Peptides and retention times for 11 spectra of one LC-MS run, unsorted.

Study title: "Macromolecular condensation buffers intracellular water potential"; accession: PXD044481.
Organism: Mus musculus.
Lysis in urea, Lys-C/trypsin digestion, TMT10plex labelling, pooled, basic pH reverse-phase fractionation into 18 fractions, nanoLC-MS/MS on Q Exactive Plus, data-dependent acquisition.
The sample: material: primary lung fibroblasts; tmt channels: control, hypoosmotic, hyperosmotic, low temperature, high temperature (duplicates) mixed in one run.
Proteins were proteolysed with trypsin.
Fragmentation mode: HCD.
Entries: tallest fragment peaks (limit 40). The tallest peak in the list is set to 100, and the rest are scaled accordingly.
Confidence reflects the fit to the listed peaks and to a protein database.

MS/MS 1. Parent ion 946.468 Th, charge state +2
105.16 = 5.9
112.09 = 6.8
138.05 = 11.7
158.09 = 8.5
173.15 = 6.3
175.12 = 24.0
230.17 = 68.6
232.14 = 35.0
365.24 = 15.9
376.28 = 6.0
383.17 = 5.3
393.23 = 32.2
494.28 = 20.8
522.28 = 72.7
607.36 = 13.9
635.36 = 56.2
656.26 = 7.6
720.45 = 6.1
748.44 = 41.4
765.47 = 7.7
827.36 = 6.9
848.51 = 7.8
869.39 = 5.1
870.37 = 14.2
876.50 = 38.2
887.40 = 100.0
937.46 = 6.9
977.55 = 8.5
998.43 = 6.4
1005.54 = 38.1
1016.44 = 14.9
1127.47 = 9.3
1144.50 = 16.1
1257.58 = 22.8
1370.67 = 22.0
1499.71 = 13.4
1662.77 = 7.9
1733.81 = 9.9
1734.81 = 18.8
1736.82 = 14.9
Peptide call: [TMT6plex]-YELLQEPGGGGGSGEGR (confidence 0.99)
Fragment annotation: 112.09 [R-NH3 immonium], 158.09 [y1-NH3], 175.12 [y1], 230.17 [whole tag], 232.14 [y2], 365.24 [a1], 383.17 [int. PGGGGG], 393.23 [b1], 494.28 [a2], 522.28 [b2], 607.36 [a3], 635.36 [b3], 720.45 [a4], 748.44 [b4], 848.51 [a5], 869.39 [y11-H2O], 870.37 [y11-NH3], 876.50 [b5], 887.40 [y11], 937.46 [precursor-H2O(2+)], 977.55 [a6], 998.43 [y12-H2O], 1005.54 [b6], 1016.44 [y12], 1127.47 [y13-NH3], 1144.50 [y13], 1257.58 [y14], 1370.67 [y15], 1499.71 [y16]
Recorded at 86.3 min

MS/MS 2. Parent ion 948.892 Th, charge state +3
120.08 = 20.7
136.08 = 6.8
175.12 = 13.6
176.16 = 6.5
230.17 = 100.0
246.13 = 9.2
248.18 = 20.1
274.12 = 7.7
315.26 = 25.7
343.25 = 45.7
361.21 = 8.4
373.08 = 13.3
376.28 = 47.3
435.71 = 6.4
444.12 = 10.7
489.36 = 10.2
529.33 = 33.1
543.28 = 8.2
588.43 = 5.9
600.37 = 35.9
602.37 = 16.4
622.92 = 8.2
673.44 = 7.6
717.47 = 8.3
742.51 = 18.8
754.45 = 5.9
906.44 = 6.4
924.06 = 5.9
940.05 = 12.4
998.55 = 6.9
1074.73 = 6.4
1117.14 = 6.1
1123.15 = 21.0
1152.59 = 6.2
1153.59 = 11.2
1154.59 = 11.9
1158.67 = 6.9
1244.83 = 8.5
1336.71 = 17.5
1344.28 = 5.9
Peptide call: [TMT6plex]-IWAPTAEASTELTGLK[TMT6plex]EVIK[TMT6plex] (confidence 0.99)
Fragment annotation: 230.17 [whole tag], 315.26 [a1], 343.25 [b1], 376.28 [y1], 489.36 [y2], 529.33 [b2], 588.43 [y3], 600.37 [b3], 622.92 [y7(2+)], 673.44 [y8(2+)], 717.47 [y4], 924.06 [y13(2+)], 998.55 [b7], 1074.73 [y5], 1123.15 [y17(2+)], 1158.67 [y18(2+)], 1244.83 [y7]
Recorded at 144.5 min

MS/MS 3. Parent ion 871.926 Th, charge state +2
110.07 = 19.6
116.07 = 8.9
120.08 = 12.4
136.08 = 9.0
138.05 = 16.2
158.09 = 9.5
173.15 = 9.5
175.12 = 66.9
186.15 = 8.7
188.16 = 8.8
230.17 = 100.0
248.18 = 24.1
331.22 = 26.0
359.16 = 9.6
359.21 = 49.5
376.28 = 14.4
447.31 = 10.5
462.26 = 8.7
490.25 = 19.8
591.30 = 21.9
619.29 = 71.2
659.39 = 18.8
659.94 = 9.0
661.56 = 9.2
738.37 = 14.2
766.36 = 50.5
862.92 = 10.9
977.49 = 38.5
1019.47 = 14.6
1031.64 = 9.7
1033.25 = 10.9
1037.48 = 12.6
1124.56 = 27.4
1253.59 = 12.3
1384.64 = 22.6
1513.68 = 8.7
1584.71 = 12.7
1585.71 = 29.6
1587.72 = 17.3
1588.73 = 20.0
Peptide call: [TMT6plex]-EMEFPSSLTSTER (confidence 0.99)
Fragment annotation: 120.08 [F immonium], 158.09 [y1-NH3], 175.12 [y1], 230.17 [whole tag], 331.22 [a1], 359.21 [b1], 462.26 [a2], 490.25 [b2], 591.30 [a3], 619.29 [b3], 738.37 [a4], 766.36 [b4], 862.92 [precursor-H2O(2+)], 977.49 [y9], 1019.47 [b7-H2O], 1037.48 [b7], 1124.56 [y10], 1253.59 [y11], 1384.64 [y12]
Recorded at 103.5 min

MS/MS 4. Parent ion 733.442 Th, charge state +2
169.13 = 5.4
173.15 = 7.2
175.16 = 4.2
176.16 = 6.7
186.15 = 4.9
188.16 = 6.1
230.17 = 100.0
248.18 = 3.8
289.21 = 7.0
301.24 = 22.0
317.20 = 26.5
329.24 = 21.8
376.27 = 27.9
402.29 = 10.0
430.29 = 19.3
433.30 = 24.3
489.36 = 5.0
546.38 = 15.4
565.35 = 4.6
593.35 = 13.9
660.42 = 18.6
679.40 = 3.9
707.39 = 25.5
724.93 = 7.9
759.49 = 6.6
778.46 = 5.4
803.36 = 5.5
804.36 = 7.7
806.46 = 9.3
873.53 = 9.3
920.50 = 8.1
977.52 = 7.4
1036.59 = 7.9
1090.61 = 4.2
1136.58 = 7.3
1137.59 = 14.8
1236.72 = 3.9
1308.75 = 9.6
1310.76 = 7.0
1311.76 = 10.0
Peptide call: [TMT6plex]-SLYNVNGLK[TMT6plex] (confidence 0.99)
Fragment annotation: 230.17 [whole tag], 289.21 [a1], 317.20 [b1], 376.27 [y1], 402.29 [a2], 430.29 [b2], 489.36 [y2], 546.38 [y3], 565.35 [a3], 593.35 [b3], 660.42 [y4], 679.40 [a4], 707.39 [b4], 724.93 [precursor-NH3(2+)], 759.49 [y5], 778.46 [a5], 806.46 [b5], 873.53 [y6], 920.50 [b6], 977.52 [b7], 1036.59 [y7], 1090.61 [b8]
Recorded at 99.1 min

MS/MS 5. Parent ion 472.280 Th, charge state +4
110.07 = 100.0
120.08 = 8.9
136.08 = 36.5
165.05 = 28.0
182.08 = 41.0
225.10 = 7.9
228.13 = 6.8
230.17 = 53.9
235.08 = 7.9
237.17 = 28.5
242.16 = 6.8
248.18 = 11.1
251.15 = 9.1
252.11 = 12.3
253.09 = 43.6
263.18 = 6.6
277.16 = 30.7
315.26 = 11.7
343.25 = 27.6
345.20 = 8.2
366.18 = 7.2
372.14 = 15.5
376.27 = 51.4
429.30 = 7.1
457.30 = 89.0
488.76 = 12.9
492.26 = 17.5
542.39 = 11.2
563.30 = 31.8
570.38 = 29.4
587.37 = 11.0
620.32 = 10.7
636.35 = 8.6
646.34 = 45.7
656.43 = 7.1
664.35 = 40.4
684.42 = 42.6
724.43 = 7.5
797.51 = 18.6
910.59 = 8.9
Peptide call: [TMT6plex]-INLNLIHDHNPK[TMT6plex] (confidence 0.99)
Fragment annotation: 110.07 [H immonium], 225.10 [int. HD-CO], 228.13 [int. NL], 230.17 [whole tag], 237.17 [y2(2+)], 251.15 [int. IH], 252.11 [int. HN], 253.09 [int. HD], 315.26 [a1], 343.25 [b1], 366.18 [int. IHD], 376.27 [y1], 429.30 [a2], 457.30 [b2], 488.76 [y6(2+)], 542.39 [a3], 570.38 [b3], 587.37 [y3], 656.43 [a4], 684.42 [b4], 724.43 [y4], 797.51 [b5], 910.59 [b6]
Recorded at 98.0 min

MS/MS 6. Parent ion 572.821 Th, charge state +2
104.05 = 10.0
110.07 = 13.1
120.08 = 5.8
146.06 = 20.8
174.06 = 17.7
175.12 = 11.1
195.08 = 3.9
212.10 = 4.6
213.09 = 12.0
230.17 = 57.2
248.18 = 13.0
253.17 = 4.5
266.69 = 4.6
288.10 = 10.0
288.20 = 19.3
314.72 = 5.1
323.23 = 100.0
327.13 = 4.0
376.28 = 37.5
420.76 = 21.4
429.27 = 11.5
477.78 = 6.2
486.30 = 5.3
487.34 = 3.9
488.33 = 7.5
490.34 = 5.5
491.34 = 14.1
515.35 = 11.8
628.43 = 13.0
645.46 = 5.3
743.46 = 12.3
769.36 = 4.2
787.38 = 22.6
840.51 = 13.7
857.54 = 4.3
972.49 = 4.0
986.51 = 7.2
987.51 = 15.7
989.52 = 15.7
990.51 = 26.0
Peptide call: [Acetyl]-MNPDLRK[TMT6plex] (confidence 0.98)
Fragment annotation: 104.05 [M immonium], 146.06 [a1], 174.06 [b1], 230.17 [whole tag], 288.10 [b2], 327.13 [int. NPD], 376.28 [y1], 420.76 [y5-NH3(2+)], 429.27 [y5(2+)], 477.78 [y6-NH3(2+)], 486.30 [y6(2+)], 515.35 [y2-NH3], 628.43 [y3-NH3], 645.46 [y3], 743.46 [y4-NH3], 769.36 [b6], 840.51 [y5-NH3], 857.54 [y5]
Recorded at 65.6 min

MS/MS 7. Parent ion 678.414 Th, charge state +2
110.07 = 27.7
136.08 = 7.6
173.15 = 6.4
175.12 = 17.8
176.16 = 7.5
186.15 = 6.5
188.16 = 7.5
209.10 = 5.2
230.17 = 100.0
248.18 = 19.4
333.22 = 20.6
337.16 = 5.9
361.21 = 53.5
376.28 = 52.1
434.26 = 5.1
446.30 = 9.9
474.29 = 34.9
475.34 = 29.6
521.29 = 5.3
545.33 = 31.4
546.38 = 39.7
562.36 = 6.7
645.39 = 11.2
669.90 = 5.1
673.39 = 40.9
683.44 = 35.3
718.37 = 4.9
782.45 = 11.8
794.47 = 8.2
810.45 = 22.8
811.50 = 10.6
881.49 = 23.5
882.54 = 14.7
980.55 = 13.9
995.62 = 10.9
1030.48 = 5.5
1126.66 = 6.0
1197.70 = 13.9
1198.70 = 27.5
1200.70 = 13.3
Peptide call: [TMT6plex]-MLAQHAVK[TMT6plex] (confidence 0.99)
Fragment annotation: 110.07 [H immonium], 209.10 [int. HA], 230.17 [whole tag], 333.22 [a1], 337.16 [int. AQH], 361.21 [b1], 376.28 [y1], 446.30 [a2], 474.29 [b2], 475.34 [y2], 545.33 [b3], 546.38 [y3], 645.39 [a4], 669.90 [precursor-NH3(2+)], 673.39 [b4], 683.44 [y4], 782.45 [a5], 794.47 [y5-NH3], 810.45 [b5], 811.50 [y5], 881.49 [b6], 882.54 [y6], 980.55 [b7], 995.62 [y7]
Recorded at 68.0 min

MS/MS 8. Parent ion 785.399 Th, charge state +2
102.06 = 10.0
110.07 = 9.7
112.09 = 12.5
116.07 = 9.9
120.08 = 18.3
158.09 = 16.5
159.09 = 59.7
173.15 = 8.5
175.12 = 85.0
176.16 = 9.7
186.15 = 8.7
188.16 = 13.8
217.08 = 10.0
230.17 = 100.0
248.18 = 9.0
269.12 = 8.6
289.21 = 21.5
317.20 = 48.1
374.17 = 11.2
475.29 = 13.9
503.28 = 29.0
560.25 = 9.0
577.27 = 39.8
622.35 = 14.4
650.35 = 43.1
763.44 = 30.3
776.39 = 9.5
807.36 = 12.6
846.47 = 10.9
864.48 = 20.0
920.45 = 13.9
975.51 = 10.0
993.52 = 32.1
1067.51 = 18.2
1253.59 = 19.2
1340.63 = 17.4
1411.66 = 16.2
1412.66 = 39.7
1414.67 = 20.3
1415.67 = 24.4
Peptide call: [TMT6plex]-SWFLTEWSER (confidence 0.99)
Fragment annotation: 102.06 [E immonium], 112.09 [R-NH3 immonium], 120.08 [F immonium], 158.09 [y1-NH3], 159.09 [W immonium], 175.12 [y1], 217.08 [int. SE], 230.17 [whole tag], 289.21 [a1], 317.20 [b1], 374.17 [y3-NH3], 475.29 [a2], 503.28 [b2], 560.25 [y4-NH3], 577.27 [y4], 622.35 [a3], 650.35 [b3], 763.44 [b4], 776.39 [precursor-H2O(2+)], 807.36 [y6], 846.47 [b5-H2O], 864.48 [b5], 920.45 [y7], 975.51 [b6-H2O], 993.52 [b6], 1067.51 [y8], 1253.59 [y9]
Recorded at 141.6 min

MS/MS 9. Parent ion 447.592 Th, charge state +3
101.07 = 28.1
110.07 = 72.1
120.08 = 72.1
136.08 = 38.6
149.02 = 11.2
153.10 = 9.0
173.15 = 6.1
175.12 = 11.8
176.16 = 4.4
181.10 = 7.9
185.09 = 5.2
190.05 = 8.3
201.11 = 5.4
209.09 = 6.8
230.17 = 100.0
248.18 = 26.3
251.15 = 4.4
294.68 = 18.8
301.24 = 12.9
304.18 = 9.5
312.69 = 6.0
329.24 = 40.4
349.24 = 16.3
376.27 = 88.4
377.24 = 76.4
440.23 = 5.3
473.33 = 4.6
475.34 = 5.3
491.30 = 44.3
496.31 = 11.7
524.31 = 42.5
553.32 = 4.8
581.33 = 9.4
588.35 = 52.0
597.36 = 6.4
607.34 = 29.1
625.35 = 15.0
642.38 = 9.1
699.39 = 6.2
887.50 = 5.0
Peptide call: [TMT6plex]-FFTQPDK[TMT6plex] (confidence 0.99)
Fragment annotation: 101.07 [Q immonium], 120.08 [F immonium], 230.17 [whole tag], 294.68 [y3(2+)], 349.24 [a1], 376.27 [y1], 377.24 [b1], 491.30 [y2], 496.31 [a2], 524.31 [b2], 588.35 [y3], 597.36 [a3], 607.34 [b3-H2O], 625.35 [b3], 699.39 [y4-NH3]
Recorded at 99.7 min

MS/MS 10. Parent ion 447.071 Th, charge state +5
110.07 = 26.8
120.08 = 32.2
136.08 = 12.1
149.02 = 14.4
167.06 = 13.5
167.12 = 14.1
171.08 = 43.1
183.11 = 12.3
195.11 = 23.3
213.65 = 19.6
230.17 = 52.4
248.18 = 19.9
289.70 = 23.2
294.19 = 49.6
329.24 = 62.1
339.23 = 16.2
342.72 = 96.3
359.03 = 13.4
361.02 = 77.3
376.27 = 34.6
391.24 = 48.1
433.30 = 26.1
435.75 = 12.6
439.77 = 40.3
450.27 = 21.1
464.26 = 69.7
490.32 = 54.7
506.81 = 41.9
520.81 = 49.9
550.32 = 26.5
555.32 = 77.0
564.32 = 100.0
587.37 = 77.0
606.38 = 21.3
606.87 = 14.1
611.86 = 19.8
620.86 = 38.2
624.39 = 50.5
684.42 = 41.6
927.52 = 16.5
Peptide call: [TMT6plex]-ARPTSAGGLSLLPPPPGGK[TMT6plex] (confidence 0.99)
Fragment annotation: 167.12 [int. PP-CO], 195.11 [int. PP], 230.17 [whole tag], 294.19 [y4(2+)], 342.72 [y5(2+)], 376.27 [y1], 391.24 [y6(2+)], 433.30 [y2], 435.75 [b7(2+)], 439.77 [y7(2+)], 464.26 [b8(2+)], 490.32 [y3], 520.81 [b9(2+)], 555.32 [b10-H2O(2+)], 564.32 [b10(2+)], 587.37 [y4], 611.86 [b11-H2O(2+)], 620.86 [b11(2+)], 684.42 [y5], 927.52 [b8]
Recorded at 108.2 min

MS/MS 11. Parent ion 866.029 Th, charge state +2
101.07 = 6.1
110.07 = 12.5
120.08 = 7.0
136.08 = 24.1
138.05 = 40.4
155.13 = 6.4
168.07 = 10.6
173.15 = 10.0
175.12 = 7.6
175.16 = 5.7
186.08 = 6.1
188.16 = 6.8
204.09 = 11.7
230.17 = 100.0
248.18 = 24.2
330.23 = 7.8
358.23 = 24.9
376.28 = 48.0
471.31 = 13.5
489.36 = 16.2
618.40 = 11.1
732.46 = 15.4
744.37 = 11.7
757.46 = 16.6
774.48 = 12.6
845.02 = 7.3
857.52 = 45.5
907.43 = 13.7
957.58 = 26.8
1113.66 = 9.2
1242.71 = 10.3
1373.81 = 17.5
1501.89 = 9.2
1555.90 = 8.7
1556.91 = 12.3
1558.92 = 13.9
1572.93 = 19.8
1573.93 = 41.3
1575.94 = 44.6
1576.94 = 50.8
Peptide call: [TMT6plex]-QLFRPIEELK[TMT6plex] (confidence 0.99)
Fragment annotation: 101.07 [Q immonium], 120.08 [F immonium], 230.17 [whole tag], 330.23 [a1], 358.23 [b1], 376.28 [y1], 471.31 [b2], 489.36 [y2], 618.40 [y3], 757.46 [b4-NH3], 774.48 [b4], 857.52 [precursor-NH3(2+)], 957.58 [y6], 1113.66 [b7], 1242.71 [b8]
Recorded at 123.9 min